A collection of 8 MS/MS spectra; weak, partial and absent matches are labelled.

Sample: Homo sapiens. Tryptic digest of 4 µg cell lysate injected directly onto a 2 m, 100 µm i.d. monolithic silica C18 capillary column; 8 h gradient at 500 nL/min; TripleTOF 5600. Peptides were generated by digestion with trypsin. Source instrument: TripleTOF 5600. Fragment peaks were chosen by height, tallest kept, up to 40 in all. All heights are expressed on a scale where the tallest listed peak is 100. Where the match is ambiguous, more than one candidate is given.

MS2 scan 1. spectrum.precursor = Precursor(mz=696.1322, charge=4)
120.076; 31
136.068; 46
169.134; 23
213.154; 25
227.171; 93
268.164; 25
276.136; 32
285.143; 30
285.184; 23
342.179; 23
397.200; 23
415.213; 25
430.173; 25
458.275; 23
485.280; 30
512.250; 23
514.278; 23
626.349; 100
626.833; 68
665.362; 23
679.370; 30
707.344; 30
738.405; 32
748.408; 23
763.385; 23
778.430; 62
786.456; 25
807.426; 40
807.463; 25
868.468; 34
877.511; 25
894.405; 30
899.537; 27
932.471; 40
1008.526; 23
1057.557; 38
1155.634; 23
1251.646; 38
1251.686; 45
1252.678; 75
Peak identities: 807.426 -> y7 | 1057.557 -> y9 +HL | 1251.686 -> y11 +PP | 626.349 -> y11++ | 868.468 -> y16++ | 227.171 -> b2 +LL | 899.537 -> b8 | 738.405 -> y13-NH3++ | 268.164 -> internal PVA | 707.344 -> internal PVAEYF
Sequence: LLLPVAEYFSGVQLPPHLSPFVTEK [90%]
Protein: Pescadillo homolog (PES1, O00541)

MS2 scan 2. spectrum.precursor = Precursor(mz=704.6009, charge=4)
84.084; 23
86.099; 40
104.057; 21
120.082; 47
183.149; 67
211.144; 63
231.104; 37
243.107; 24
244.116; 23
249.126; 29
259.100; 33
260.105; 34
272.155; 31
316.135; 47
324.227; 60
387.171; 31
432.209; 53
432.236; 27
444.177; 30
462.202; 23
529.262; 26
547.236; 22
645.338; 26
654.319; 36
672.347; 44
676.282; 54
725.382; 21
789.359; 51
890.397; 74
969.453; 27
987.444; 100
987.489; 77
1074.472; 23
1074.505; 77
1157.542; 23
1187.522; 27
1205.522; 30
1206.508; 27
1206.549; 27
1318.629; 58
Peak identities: 676.282 -> y5 | 789.359 -> y6 +L | 987.489 -> y8 +PT | 1074.505 -> y9 +S | 1318.629 -> y11 +LM | 462.202 -> b5 | 672.347 -> b7 +PL | 969.453 -> y8-H2O | 1187.522 -> y10-H2O | 316.135 -> b3-H2O | 387.171 -> b4-H2O | 654.319 -> b7-H2O | 1157.542 -> b11-NH3 | 249.126 -> a2 | 183.149 -> internal PL-CO | 211.144 -> internal PL | 243.107 -> internal NQ | 324.227 -> internal ILP | 86.099 -> L/I immonium | 120.082 -> F immonium
Sequence: EFGAGPLFNQILPLLMSPTLEDQER [90%]
Protein: Splicing factor 3B subunit 1 (SF3B1, O75533)

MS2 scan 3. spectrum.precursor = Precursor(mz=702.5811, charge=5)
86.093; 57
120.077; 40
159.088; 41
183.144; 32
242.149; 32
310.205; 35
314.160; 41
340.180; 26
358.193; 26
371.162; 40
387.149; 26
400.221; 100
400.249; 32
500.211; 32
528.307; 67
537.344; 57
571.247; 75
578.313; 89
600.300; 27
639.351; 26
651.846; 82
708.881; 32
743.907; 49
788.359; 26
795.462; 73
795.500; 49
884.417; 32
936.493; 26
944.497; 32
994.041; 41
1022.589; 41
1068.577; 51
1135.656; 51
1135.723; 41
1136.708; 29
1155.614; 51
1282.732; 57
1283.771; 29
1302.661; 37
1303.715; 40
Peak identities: 1068.577 -> y11 | 1155.614 -> y12 +S | 578.313 -> y12++ | 1302.661 -> y13 +F | 651.846 -> y13++ | 743.907 -> y15++ +AL | 242.149 -> b3 +AAV | 537.344 -> internal PIVNL
Sequence: AAVPIVNLKDELLFPSWEALFSGSEGPLKPGAR [60%]

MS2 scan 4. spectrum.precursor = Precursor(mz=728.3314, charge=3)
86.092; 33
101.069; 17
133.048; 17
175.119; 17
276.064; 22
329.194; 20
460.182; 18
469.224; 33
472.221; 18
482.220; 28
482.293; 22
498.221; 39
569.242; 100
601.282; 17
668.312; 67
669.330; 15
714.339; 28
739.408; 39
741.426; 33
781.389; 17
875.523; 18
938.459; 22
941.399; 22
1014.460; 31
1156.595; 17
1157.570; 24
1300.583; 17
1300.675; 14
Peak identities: 175.119 -> y1 +R | 482.220 -> y3 +C[Carbamidomethyl]F | 569.242 -> y4 +S | 668.312 -> y5 +V | 781.389 -> y6 +L | 1300.583 -> y10 | 1014.460 -> b10 | 498.221 -> internal PADVD | 101.069 -> Q immonium
Sequence: GSQPADVDLMIDC[Carbamidomethyl]LVSC[Carbamidomethyl]FR [90%]
Protein: Neurofibromin (NF1, P21359)

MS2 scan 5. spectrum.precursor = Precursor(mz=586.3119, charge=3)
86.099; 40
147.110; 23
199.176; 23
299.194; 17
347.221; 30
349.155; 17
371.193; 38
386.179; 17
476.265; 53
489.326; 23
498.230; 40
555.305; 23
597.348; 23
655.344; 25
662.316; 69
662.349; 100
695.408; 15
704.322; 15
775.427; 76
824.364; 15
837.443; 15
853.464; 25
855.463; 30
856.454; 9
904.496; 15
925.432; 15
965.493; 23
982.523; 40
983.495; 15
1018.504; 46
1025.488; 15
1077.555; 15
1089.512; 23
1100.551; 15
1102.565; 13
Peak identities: 147.110 -> y1 +K | 347.221 -> y3 +SI | 476.265 -> y4 +E | 662.349 -> y5 +W | 775.427 -> y6 +I | 1018.504 -> y8 +NE | 597.348 -> b5 | 853.464 -> b8 +AAN | 982.523 -> b9 +E | 965.493 -> b9-NH3 | 199.176 -> a2
Sequence: LLLEQAANEIWESIK [90%]
Protein: Ubiquitin-like modifier-activating enzyme ATG7 (ATG7, O95352)

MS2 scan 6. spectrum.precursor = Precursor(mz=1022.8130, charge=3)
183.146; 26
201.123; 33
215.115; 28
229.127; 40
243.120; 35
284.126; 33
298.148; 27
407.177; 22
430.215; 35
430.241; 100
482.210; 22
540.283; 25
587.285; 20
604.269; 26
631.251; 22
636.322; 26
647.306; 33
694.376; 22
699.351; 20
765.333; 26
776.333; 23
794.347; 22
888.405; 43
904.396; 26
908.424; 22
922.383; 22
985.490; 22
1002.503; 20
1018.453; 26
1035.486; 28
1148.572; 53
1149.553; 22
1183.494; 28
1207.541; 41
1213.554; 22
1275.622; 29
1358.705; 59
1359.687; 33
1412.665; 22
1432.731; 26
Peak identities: 1148.572 -> y10 | 1358.705 -> y12 +PI | 922.383 -> b8 | 1035.486 -> b9 +I | 1207.541 -> b11 +DG | 604.269 -> b11++ | 776.333 -> b7-NH3 | 904.396 -> b8-H2O | 1018.453 -> b9-NH3
Sequence: QHNGNLEEIDGLLDC[Carbamidomethyl]PIFLTDLEPGEK [60%]

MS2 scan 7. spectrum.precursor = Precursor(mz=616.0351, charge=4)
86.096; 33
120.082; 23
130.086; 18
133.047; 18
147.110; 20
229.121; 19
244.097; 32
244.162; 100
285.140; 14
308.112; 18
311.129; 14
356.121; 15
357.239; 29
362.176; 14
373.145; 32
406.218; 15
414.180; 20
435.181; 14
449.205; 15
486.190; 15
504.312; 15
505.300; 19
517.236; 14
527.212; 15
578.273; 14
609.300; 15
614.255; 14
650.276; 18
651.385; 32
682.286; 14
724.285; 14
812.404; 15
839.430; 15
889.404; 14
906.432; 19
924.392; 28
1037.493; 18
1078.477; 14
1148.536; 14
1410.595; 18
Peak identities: 147.110 -> y1 +K | 244.162 -> y2 +P | 504.312 -> y4 +FL | 651.385 -> y5 +F | 406.218 -> y6++ +C[Carbamidomethyl] | 244.097 -> b2 +DQ | 130.086 -> y1-NH3 | 86.096 -> L/I immonium | 120.082 -> F immonium
Sequence: DQELYFFHELSPGSC[Carbamidomethyl]FFLPK [90%]
Protein: Threonine--tRNA ligase 1, cytoplasmic (TARS1, P26639)

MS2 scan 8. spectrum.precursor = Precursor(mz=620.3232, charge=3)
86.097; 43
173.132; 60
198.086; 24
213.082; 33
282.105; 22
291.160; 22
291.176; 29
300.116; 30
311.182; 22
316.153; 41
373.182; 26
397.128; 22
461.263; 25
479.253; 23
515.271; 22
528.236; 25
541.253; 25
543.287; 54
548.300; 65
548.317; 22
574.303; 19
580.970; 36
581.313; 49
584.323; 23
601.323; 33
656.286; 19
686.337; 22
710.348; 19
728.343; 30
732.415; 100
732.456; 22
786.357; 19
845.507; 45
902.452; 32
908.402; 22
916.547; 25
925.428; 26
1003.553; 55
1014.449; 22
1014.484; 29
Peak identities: 461.263 -> y5 | 548.300 -> y6 +S | 732.415 -> y8 +LA | 845.507 -> y9 +L | 916.547 -> y10 +A | 316.153 -> b3 +SID | 528.236 -> b5 +PD | 728.343 -> b7 +SI | 1014.484 -> b10 +QSA | 601.323 -> y7-H2O | 710.348 -> b7-H2O | 925.428 -> b9-H2O | 173.132 -> a2 | 282.105 -> internal PDS-H2O | 300.116 -> internal PDS | 86.097 -> L/I immonium
Sequence: SIDPDSIQSALLASGLGSK [90%]
Protein: Protein strawberry notch homolog 1 (SBNO1, A3KN83)